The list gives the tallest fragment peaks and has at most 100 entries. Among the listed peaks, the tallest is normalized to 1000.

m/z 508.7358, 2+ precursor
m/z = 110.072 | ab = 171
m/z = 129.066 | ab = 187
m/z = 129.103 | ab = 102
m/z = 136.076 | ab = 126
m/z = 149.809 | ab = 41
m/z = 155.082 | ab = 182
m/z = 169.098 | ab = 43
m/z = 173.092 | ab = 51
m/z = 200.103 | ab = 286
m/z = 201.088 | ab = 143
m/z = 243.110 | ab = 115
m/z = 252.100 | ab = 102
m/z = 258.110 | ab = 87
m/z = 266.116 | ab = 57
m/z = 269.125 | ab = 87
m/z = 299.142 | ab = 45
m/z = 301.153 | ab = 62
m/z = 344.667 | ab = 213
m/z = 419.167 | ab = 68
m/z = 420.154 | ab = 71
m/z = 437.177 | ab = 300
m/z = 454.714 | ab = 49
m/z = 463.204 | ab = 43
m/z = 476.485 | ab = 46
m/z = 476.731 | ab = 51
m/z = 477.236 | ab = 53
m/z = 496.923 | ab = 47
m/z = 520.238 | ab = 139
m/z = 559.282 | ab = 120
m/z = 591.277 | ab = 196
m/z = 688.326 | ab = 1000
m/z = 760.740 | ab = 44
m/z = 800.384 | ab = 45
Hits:
- AGAEPASERE [0.99]
Chemical formula: C40H65N13O18 | Calculated monoisotopic mass: 1015.4571 Da | Share of listed intensity explained: 54% | Bond coverage: 5 of 9 | Specificity: one end was not made by the enzyme
Peak annotations: 688.326: y6+; 200.103: b3+; 344.667: y6++; 591.277: y5+; 129.066: b2+; 201.088: internal-AE; 520.238: y4+; 258.110: internal-GAE; 173.092: internal-AE-CO; 169.098: internal-PA

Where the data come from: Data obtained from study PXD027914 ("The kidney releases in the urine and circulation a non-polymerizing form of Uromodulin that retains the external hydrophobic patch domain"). Material from Homo sapiens was analysed. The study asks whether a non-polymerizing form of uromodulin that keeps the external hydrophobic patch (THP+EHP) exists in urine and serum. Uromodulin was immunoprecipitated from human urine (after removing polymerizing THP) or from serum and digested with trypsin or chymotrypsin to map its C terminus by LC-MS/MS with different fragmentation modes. Recorded for this sample: material: urine; method: Orbitrap Exploris 480, FAIMS 3 compensation voltages, 180 min gradient. Protein cleavage by trypsin. Fragmentation by HCD.